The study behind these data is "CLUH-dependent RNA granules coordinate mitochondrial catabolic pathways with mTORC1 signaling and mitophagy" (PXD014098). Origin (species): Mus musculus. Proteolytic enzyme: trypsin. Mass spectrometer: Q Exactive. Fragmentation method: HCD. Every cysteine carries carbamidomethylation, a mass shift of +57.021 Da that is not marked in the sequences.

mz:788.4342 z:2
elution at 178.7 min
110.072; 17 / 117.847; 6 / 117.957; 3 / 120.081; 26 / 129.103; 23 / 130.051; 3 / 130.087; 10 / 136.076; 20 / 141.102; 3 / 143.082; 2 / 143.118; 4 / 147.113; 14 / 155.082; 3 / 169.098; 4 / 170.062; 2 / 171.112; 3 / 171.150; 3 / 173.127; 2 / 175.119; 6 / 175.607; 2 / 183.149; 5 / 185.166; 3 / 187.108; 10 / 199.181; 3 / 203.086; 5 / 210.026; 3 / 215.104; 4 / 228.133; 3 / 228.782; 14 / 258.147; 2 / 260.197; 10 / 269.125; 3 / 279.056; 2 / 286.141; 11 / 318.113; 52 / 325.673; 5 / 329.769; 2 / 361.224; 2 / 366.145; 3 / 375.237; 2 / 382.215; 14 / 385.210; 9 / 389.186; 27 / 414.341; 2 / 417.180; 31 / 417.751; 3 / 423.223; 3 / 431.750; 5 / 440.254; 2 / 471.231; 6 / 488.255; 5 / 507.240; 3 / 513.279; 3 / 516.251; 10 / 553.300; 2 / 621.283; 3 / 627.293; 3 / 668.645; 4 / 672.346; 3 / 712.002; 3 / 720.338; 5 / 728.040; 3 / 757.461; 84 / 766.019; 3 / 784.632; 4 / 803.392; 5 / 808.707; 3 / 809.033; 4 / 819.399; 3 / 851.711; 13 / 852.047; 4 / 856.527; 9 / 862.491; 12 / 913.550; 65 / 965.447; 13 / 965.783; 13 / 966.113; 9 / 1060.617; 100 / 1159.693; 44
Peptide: MADVVFGVPSVIVSR
Certainty: 99%
Modifications: none; Molecular formula: C71H118N18O20S; Matched intensity: 61%; Bond coverage: 9 of 14; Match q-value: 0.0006; Species: Mus musculus; Measured neutral mass: 1574.854 Da; Termini: one end was not made by the enzyme; Residues whose order the peaks leave open: M1-A2, P9-I12, V13-S14
Peaks accounted for: imm(F) (120.08); internal SV-H2O (169.10); y1 (175.12); internal SV (187.11); b2 (203.09); internal DV (215.10); internal ADV (286.14); b3 (318.11); y3 (361.22); internal ADVV (385.21); a4 (389.19); b4 (417.18); a5 (488.26); b5 (516.25); b7 (720.34); y7 (757.46); y8 (856.53); y9 (913.55); y10 (1060.62); y11 (1159.69)